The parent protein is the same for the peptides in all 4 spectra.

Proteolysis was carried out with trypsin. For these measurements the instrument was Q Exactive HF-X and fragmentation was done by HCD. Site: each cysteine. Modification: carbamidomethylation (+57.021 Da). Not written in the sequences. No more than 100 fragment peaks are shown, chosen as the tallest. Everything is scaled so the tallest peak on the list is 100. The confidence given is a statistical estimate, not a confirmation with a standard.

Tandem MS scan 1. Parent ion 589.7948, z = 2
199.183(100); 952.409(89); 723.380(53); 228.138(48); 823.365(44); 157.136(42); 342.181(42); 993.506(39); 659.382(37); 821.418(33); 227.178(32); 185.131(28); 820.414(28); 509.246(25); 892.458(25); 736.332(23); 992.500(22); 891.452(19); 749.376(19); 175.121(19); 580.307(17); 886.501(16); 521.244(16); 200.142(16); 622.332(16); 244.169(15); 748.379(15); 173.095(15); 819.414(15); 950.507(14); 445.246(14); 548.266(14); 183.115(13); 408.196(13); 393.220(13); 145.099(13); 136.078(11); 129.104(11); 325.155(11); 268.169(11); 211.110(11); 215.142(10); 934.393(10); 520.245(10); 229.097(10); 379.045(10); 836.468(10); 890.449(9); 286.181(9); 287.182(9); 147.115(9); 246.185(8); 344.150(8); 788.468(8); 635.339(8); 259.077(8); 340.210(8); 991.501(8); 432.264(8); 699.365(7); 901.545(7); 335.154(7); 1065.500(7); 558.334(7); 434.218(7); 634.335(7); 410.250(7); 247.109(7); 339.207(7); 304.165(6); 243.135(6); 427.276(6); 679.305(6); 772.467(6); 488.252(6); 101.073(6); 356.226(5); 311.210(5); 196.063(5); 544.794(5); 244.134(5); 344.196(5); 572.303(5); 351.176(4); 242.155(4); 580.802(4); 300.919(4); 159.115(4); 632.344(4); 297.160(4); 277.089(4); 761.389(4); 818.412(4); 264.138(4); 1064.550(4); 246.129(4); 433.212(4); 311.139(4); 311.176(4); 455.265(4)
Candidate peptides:
1. LIESGMNVCR, probability 0.99
Explained peaks: 175.121 -> y1, 335.154 -> y2, 548.266 -> y4, 679.305 -> y5, 736.332 -> y6, 823.365 -> y7, 952.409 -> y8, 1065.500 -> y9, 227.178 -> b2, 356.226 -> b3, 934.393 -> y8-18, 199.183 -> a2
Further peaks fit a co-eluting peptide: LNNITITGGM[Oxidation]K, charge 2, m/z 589.32; its peaks: 147.115 -> y1, 228.138 -> b2, 342.181 -> b3, 351.176 -> y3, 408.196 -> y4, 455.265 -> b4, 509.246 -> y5, 622.332 -> y6, 723.380 -> y7, 836.468 -> y8, 950.507 -> y9, 1064.550 -> y10

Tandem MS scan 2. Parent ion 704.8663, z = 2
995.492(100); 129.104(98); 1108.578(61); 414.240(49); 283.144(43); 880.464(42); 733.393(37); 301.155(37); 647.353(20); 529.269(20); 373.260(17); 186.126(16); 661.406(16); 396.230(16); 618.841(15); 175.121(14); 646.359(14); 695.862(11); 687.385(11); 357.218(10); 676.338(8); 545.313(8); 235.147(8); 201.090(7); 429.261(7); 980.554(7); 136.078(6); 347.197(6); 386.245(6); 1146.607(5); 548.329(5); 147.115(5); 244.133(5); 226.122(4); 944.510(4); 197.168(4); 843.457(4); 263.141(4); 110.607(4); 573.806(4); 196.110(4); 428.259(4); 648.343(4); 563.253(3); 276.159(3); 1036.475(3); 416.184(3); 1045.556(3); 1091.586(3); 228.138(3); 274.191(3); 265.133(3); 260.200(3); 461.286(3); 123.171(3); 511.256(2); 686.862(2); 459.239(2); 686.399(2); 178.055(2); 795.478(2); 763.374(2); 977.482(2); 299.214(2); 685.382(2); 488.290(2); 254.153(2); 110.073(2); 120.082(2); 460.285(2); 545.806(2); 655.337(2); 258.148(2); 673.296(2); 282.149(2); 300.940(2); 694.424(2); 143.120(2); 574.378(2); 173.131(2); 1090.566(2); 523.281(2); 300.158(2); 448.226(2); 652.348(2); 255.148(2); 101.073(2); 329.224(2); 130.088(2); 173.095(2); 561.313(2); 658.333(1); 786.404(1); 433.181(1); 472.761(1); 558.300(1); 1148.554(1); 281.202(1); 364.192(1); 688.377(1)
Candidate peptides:
1. DGKIDFSTGDVVR, probability 0.99
Explained peaks: 175.121 -> y1, 274.191 -> y2, 373.260 -> y3, 488.290 -> y4, 545.313 -> y5, 646.359 -> y6, 733.393 -> y7, 880.464 -> y8, 995.492 -> y9, 1108.578 -> y10, 618.841 -> y11(2+), 647.353 -> y12(2+), 301.155 -> b3, 414.240 -> b4, 529.269 -> b5, 676.338 -> b6, 763.374 -> b7, 1036.475 -> b10, 977.482 -> y9-18, 1090.566 -> y10-18, 283.144 -> b3-18, 396.230 -> b4-18, 511.256 -> b5-18, 658.333 -> b6-18, 386.245 -> a4, 648.343 -> a6, 695.862 -> precursor-18(2+), 186.126 -> internal GK, 299.214 -> internal GKI, 357.218 -> internal KID, 120.082 -> F immonium

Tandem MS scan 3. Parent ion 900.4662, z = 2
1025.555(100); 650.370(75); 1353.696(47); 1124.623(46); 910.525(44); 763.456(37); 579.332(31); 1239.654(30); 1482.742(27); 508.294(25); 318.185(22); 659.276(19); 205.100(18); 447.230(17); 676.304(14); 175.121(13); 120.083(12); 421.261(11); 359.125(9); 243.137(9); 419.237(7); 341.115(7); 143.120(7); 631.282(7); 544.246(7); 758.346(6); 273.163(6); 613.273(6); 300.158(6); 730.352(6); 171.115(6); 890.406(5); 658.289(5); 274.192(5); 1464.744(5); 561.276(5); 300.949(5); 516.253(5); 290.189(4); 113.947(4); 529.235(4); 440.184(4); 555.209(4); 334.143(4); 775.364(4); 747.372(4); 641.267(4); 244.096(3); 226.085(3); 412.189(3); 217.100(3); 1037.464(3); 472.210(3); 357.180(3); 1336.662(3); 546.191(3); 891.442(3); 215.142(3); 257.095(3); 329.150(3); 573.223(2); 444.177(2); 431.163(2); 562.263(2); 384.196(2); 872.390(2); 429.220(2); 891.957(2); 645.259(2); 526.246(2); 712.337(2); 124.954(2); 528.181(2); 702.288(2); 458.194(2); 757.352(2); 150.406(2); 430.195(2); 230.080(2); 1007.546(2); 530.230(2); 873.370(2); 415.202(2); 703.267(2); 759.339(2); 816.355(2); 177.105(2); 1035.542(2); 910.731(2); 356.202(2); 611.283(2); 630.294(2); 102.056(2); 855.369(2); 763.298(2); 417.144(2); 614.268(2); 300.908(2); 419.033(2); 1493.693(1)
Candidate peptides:
1. FGIENDVDFIAASFVR, probability 0.99
Explained peaks: 175.121 -> y1, 274.192 -> y2, 421.261 -> y3, 508.294 -> y4, 579.332 -> y5, 650.370 -> y6, 763.456 -> y7, 910.525 -> y8, 1025.555 -> y9, 1124.623 -> y10, 1239.654 -> y11, 1353.696 -> y12, 1482.742 -> y13, 205.100 -> b2, 318.185 -> b3, 447.230 -> b4, 561.276 -> b5, 676.304 -> b6, 890.406 -> b8, 1037.464 -> b9, 1007.546 -> y9-18, 1336.662 -> y12-17, 429.220 -> b4-18, 544.246 -> b5-17, 658.289 -> b6-18, 659.276 -> b6-17, 758.346 -> b7-17, 872.390 -> b8-18, 873.370 -> b8-17, 177.105 -> a2, 290.189 -> a3, 419.237 -> a4, 891.957 -> precursor-17(2+), 143.120 -> internal GI-28, 171.115 -> internal GI, 215.142 -> internal IE-28, 226.085 -> internal EN-18, 230.080 -> internal ND, 243.137 -> internal IE, 244.096 -> internal EN, 300.158 -> internal GIE, 329.150 -> internal NDV, 341.115 -> internal END-18, 357.180 -> internal IEN, 359.125 -> internal END, 444.177 -> internal NDVD, 458.194 -> internal ENDV, 472.210 -> internal IEND, 102.056 -> E immonium, 120.083 -> F immonium

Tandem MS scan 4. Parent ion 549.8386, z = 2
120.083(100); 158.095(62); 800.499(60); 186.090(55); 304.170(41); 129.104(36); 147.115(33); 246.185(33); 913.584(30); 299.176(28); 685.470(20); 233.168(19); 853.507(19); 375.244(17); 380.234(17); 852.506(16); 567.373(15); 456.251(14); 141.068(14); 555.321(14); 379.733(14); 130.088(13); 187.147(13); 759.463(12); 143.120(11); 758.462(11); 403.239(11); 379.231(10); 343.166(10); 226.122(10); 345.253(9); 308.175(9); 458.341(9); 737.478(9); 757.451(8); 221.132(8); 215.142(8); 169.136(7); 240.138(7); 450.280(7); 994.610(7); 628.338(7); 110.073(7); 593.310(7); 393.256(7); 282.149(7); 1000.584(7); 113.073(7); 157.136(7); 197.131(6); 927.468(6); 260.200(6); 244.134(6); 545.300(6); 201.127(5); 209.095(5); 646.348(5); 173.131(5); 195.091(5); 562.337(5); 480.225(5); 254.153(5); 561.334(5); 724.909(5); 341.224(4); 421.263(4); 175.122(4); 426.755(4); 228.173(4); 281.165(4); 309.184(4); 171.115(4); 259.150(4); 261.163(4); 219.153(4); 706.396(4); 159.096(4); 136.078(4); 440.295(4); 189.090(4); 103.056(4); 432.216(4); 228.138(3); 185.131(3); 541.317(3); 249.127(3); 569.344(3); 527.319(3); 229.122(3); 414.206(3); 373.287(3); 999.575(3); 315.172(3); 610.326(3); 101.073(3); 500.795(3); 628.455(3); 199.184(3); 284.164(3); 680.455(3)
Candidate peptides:
1. NAIDGGILVVK, probability 0.99
Explained peaks: 147.115 -> y1, 246.185 -> y2, 345.253 -> y3, 458.341 -> y4, 685.470 -> y7, 800.499 -> y8, 913.584 -> y9, 186.090 -> b2, 299.176 -> b3, 414.206 -> b4, 129.104 -> y1-18, 130.088 -> y1-17, 228.173 -> y2-18, 281.165 -> b3-18, 282.149 -> b3-17, 158.095 -> a2, 228.138 -> internal GGI, 341.224 -> internal GGIL, 343.166 -> internal IDGG

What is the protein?
Pyruvate kinase (pyk, A0A2R8A0K1, Carnobacterium divergens).

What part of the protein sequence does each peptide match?
LIESGMNVCR (23-32), DGKIDFSTGDVVR (79-91), FGIENDVDFIAASFVR (180-195), NAIDGGILVVK (503-513).

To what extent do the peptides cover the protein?
50 of 585 residues covered (9%).